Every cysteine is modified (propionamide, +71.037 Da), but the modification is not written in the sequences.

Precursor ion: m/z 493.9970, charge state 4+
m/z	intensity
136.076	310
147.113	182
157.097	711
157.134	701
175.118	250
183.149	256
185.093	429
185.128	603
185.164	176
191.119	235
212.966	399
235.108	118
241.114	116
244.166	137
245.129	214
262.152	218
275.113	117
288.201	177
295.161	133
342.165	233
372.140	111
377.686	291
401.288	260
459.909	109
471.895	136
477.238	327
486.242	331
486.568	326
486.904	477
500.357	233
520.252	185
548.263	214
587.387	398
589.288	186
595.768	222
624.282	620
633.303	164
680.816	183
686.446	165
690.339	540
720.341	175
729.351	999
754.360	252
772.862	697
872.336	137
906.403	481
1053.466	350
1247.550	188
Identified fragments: y1+ 175.12; y2+ 262.15; y4+ 486.24; y5+ 633.30; y6+ 690.34; y8+ 906.40; y9+ 1053.47; y10++ 595.77; y11+ 1247.55; y11++ 624.28; y12++ 680.82; y13++ 729.35; y13+++ 486.57; y14++ 772.86; b2+ 185.13; y4-NH3++ 235.11; y13-H2O++ 720.34; a2+ 157.13; internal-PS-CO 157.10; internal-PS 185.09; internal-FP 245.13; y13+++ iso1 486.90
ID: LAFPSPIGHFSEGFSHSR
Chance of being right: 0.99
Elemental formula: C91H129N25O25; Calculated monoisotopic mass: 1971.9591 Da; Bond coverage: 13 of 17; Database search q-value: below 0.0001; From protein: Sequestosome 1 (SQSTM1, A0A3Q1LVE4); Organism: Bos taurus; Measured neutral mass: 1971.959 Da

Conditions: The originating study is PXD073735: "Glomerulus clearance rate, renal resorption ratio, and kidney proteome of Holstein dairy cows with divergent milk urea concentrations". The sample analysed here came from Bos taurus. Sample details: strain: German Holstein; material: kidney cortex and medulla; medium: total mixed ration, 15% crude protein. The digestion used trypsin. Instrument of acquisition: Q Exactive HF.